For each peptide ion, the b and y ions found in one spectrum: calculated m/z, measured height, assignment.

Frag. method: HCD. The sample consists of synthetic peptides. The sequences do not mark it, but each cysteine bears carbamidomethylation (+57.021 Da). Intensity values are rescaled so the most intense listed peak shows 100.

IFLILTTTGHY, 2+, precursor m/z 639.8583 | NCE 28
```
[182.081:1] [y1]
[261.160:96] [b2]
[319.140:8] [y2]
[374.244:78] [b3]
[376.162:8] [y3]
[396.698:1] [y7^2+]
[453.240:1] [y8^2+]
[477.209:9] [y4]
[487.328:25] [b4]
[509.782:3] [y9^2+]
[549.321:1] [b10^2+]
[578.257:20] [y5]
[583.316:3] [y10^2+]
[600.412:4] [b5]
[679.305:60] [y6]
[701.460:1] [b6]
[792.389:100] [y7]
[905.473:61] [y8]
[1018.557:79] [y9]
[1165.625:12] [y10]
```

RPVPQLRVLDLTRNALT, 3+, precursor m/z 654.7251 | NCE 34
```
[120.066:19] [y1]
[233.150:4] [y2]
[254.161:4] [b2]
[289.674:2] [b5^2+]
[353.230:15] [b3]
[394.735:1] [y7^2+]
[424.267:26] [b7^2+]
[450.282:2] [b4]
[473.801:2] [b8^2+]
[530.343:7] [b9^2+]
[558.325:5] [y10^2+]
[574.331:3] [y5]
[578.341:16] [b5]
[587.856:100] [b10^2+]
[636.375:2] [y11^2+]
[644.398:19] [b11^2+]
[675.378:6] [y6]
[691.425:7] [b6]
[692.917:2] [y12^2+]
[694.922:14] [b12^2+]
[788.462:54] [y7]
[805.473:30] [y14^2+]
[855.007:5] [y15^2+]
[903.533:76] [y16^2+]
[1016.573:9] [y9]
[1115.642:13] [y10]
```

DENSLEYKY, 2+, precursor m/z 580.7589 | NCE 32
```
[182.081:37] [y1]
[245.077:100] [b2]
[310.176:95] [y2]
[358.187:1] [y5^2+]
[359.120:26] [b3]
[446.152:25] [b4]
[458.724:1] [y7^2+]
[473.239:67] [y3]
[559.236:5] [b5]
[602.282:47] [y4]
[688.278:6] [b6]
[715.366:34] [y5]
[802.398:42] [y6]
[851.342:2] [b7]
[916.441:73] [y7]
```

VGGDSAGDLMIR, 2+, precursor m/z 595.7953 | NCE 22
```
[157.097:14] [b2]
[175.119:14] [y1]
[214.119:9] [b3]
[288.203:12] [y2]
[329.146:33] [b4]
[416.178:14] [b5]
[419.243:14] [y3]
[431.726:3] [y8^2+]
[487.215:25] [b6]
[517.750:11] [y10^2+]
[532.328:14] [y4]
[544.236:2] [b7]
[546.261:29] [y11^2+]
[647.354:15] [y5]
[659.263:7] [b8]
[704.376:100] [y6]
[772.347:4] [b9]
[775.413:44] [y7]
[862.445:46] [y8]
[903.388:3] [b10]
[977.472:14] [y9]
[1016.472:7] [b11]
[1034.494:25] [y10]
[1091.515:42] [y11]
```

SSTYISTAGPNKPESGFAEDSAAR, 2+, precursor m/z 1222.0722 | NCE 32
```
[175.119:21] [y1]
[246.156:4] [y2]
[276.119:16] [b3]
[404.225:82] [y4]
[439.182:29] [b4]
[519.252:17] [y5]
[552.266:15] [b5]
[639.298:4] [b6]
[648.295:6] [y6]
[719.332:7] [y7]
[740.346:4] [b7]
[788.374:4] [y15^2+]
[789.376:4] [b16^2+]
[816.884:16] [y16^2+]
[852.403:8] [y17^2+]
[866.400:5] [y8]
[868.405:5] [b9]
[902.927:8] [y18^2+]
[923.422:12] [y9]
[946.443:9] [y19^2+]
[1002.985:8] [y20^2+]
[1010.454:22] [y10]
[1139.496:5] [y11]
[1178.556:4] [y23^2+]
[1236.549:100] [y12]
[1364.644:10] [y13]
[1575.740:21] [y15]
[1577.744:15] [b16]
[1632.761:28] [y16]
[1703.798:10] [y17]
[1804.846:3] [y18]
[1891.878:10] [y19]
```

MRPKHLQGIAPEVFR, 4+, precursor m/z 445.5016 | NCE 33
```
[175.119:34] [y1]
[211.132:3] [y3^2+]
[288.149:18] [b2]
[322.187:53] [y2]
[324.179:58] [y5^2+]
[325.681:1] [b5^2+]
[382.223:4] [b6^2+]
[421.256:100] [y3]
[444.751:2] [y8^2+]
[446.253:16] [b7^2+]
[474.763:37] [b8^2+]
[513.297:5] [b4]
[531.305:40] [b9^2+]
[550.298:69] [y4]
[566.824:84] [b10^2+]
[647.351:50] [y5]
[650.356:4] [b5]
[679.872:5] [b12^2+]
[718.388:6] [y6]
[763.440:3] [b6]
[891.498:4] [b7]
[948.520:3] [b8]
[1061.604:1] [b9]
[1132.641:2] [b10]
```

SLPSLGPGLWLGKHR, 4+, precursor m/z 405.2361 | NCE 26
```
[156.593:2] [y2^2+]
[175.119:23] [y1]
[201.123:41] [b2]
[249.151:7] [y4^2+]
[266.157:1] [y6^3+]
[298.176:10] [b3]
[303.852:2] [y7^3+]
[305.693:16] [y5^2+]
[312.178:23] [y2]
[355.210:100] [y9^3+]
[374.217:7] [y10^3+]
[385.208:14] [b4]
[398.732:35] [y6^2+]
[440.273:8] [y3]
[455.275:16] [y7^2+]
[473.274:85] [y13^3+]
[483.785:81] [y8^2+]
[497.294:90] [y4]
[498.292:24] [b5]
[532.312:93] [y9^2+]
[555.314:4] [b6]
[560.822:84] [y10^2+]
[610.378:54] [y5]
[617.364:50] [y11^2+]
[652.366:5] [b7]
[660.880:66] [y12^2+]
[709.388:1] [b8]
[709.407:1] [y13^2+]
[796.458:35] [y6]
[909.542:4] [y7]
[966.563:6] [y8]
[1063.616:1] [y9]
[1120.637:3] [y10]
[1121.635:2] [b11]
```

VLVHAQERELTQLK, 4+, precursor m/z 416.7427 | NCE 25
```
[147.113:11] [y1]
[213.160:12] [b2]
[260.197:3] [y2]
[301.697:1] [y5^2+]
[388.255:1] [y3]
[444.269:1] [y7^2+]
[451.581:73] [y11^3+]
[484.604:76] [y12^3+]
[489.303:1] [y4]
[506.619:1] [b13^3+]
[508.790:2] [y8^2+]
[522.298:100] [y13^3+]
[531.788:1] [b9^2+]
[572.820:6] [y9^2+]
[602.387:1] [y5]
[608.338:37] [y10^2+]
[638.854:1] [b11^2+]
[676.868:41] [y11^2+]
[702.883:1] [b12^2+]
[726.402:3] [y12^2+]
[1144.632:1] [y9]
```

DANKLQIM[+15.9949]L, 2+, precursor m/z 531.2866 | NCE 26
```
[132.102:21] [y1]
[187.071:35] [b2]
[279.137:94] [y2]
[301.114:8] [b3]
[335.680:19] [b6^2+]
[392.221:60] [y3]
[392.222:60] [b7^2+]
[429.209:13] [b4]
[438.255:2] [y7^2+]
[465.739:32] [b8^2+]
[473.773:2] [y8^2+]
[520.280:9] [y4]
[542.293:24] [b5]
[633.364:10] [y5]
[670.352:75] [b6]
[761.459:16] [y6]
[783.436:100] [b7]
[875.502:44] [y7]
[930.471:22] [b8]
```